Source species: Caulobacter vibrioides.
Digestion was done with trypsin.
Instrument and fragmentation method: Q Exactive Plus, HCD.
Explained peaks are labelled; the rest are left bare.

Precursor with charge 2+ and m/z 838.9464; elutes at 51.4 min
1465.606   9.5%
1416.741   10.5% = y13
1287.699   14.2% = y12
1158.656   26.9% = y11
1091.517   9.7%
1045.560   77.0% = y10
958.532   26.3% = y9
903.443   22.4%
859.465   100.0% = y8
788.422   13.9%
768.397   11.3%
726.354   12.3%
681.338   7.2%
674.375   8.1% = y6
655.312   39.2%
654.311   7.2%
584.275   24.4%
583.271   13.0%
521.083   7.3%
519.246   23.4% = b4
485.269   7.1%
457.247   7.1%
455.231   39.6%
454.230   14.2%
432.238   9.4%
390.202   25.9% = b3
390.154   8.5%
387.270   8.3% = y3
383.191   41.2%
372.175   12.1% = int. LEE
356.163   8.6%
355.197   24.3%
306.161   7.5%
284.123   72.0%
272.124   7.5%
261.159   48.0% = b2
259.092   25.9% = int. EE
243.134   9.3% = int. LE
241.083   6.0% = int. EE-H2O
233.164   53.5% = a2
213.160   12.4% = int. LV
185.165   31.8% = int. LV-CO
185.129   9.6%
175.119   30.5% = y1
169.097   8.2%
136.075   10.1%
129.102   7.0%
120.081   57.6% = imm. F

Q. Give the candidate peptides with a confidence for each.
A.
  FLEELSVGQSAELVR [0.99]

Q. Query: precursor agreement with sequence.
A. Expected m/z 838.9463; deviation +0.1 ppm.

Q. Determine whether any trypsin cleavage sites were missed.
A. Zero missed sites.